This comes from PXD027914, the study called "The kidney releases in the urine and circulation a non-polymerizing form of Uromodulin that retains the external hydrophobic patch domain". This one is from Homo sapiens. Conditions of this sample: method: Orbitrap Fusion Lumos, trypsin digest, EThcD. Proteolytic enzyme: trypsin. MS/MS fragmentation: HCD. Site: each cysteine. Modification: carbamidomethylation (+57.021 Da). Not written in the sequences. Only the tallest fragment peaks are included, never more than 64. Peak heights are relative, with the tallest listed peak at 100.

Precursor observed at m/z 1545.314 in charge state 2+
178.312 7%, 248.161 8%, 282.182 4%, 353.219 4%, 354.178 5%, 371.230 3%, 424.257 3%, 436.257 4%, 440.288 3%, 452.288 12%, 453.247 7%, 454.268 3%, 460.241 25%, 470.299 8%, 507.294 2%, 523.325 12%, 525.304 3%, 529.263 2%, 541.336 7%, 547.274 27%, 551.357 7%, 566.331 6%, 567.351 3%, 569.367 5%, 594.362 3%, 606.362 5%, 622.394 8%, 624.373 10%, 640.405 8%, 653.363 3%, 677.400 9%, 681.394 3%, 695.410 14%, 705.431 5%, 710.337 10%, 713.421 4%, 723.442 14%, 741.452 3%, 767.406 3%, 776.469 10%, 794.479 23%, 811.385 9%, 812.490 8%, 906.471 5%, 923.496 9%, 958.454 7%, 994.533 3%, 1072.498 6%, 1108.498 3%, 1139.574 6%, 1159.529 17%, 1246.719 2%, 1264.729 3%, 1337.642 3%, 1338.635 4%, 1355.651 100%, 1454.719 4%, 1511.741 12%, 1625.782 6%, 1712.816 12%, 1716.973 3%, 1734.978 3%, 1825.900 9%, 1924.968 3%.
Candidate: VTVLGVATAPQQVLSNGVPVSNFTYSPDTK (confidence 0.99)
Modified residues: none
Intensity explained: 76%
From protein: Lysosomal alpha-glucosidase (GAA, P10253)
Position in protein: 904-933
Measured neutral mass: 3088.613 Da
Order not fixed by the main ion series: V1-G5, P10-Q12, P19-V20, P27-D28, T29-K30
Fragment matches: y2+ 248.161, b3-H2O+ 282.182, GVPV internal 353.219, PQQ internal 354.178, TVLG internal 371.230, b5-H2O+ 452.288, PQQV internal 453.247, y4+ 460.241, b5+ 470.299, y5-H2O+ 529.263, y5+ 547.274, b6-H2O+ 551.357, PQQVL internal 566.331, b6+ 569.367, b7-H2O+ 622.394, b7+ 640.405, PQQVLS internal 653.363, y6+ 710.337, b8-H2O+ 723.442, b8+ 741.452, b9-H2O+ 794.479, y7+ 811.385, b9+ 812.490, y8+ 958.454, y9+ 1072.498, y21++ 1139.574, y10+ 1159.529, b13-H2O+ 1246.719, b13+ 1264.729, y12-H2O+ 1337.642, y12-NH3+ 1338.635, y12+ 1355.651, y13+ 1454.719, y14+ 1511.741, y15+ 1625.782, y16+ 1712.816, b18-H2O+ 1716.973, b18+ 1734.978, y17+ 1825.900, y18+ 1924.968